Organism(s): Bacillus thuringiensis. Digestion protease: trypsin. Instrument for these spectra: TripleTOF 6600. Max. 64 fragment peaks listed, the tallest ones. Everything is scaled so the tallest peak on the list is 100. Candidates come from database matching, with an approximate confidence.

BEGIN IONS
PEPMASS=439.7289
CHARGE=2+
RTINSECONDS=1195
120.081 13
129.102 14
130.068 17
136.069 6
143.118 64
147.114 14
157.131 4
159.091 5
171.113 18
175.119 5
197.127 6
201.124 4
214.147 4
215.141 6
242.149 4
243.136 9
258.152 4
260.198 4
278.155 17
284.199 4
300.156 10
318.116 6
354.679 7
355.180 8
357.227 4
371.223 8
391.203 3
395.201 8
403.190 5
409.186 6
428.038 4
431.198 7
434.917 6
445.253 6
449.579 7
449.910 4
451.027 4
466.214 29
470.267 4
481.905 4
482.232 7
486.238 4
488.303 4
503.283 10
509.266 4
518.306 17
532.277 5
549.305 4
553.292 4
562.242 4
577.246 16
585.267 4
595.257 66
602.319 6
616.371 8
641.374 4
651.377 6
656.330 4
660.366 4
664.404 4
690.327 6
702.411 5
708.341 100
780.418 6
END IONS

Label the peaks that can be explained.
129.10 = y1-H2O, 143.12 = a2, 147.11 = y1, 171.11 = b2, 215.14 = IE-CO internal, 243.14 = IE internal, 278.16 = y2, 284.20 = b3, 300.16 = IEG internal, 354.68 = y6^2+, 409.19 = y3, 431.20 = IEGM internal, 466.21 = y4, 470.27 = b5, 577.25 = y5-H2O, 595.26 = y5, 690.33 = y6-H2O, 708.34 = y6

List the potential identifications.
GIIEGMMK
Assignment confidence: 0.99

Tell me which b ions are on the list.
b2, b3 and b5.